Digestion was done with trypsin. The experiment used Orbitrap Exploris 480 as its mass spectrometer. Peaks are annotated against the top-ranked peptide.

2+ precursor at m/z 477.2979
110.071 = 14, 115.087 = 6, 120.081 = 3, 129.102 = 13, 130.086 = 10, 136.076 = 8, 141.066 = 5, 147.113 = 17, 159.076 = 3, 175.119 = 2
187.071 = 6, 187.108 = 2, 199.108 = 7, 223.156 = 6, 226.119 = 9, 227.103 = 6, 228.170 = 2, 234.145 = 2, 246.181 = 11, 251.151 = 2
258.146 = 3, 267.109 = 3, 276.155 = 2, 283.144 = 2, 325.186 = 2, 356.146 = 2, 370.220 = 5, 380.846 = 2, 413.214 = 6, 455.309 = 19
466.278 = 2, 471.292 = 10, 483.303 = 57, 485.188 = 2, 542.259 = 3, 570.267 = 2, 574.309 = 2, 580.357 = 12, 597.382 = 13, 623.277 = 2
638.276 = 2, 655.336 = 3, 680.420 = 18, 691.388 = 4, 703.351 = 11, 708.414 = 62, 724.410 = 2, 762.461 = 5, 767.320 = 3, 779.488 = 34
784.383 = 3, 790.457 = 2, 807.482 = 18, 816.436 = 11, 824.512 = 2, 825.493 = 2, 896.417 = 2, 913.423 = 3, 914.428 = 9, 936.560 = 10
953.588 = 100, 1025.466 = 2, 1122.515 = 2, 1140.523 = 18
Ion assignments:
y1-H2O 129.102
y1-NH3 130.086
y1 147.113
y2-H2O 228.170
y2 246.181
internal NIP 325.186
b3 370.220
a4 455.309
b4-NH3 466.278
y4 471.292
b4 483.303
b5 580.357
a6 680.420
b6-NH3 691.388
b6 708.414
a7 779.488
b7-NH3 790.457
b7 807.482
precursor 953.588
Assignment: RVNIPQVK
Assignment confidence: secure
Formula: C42H76N14O11; Calculated mass: 952.5818 Da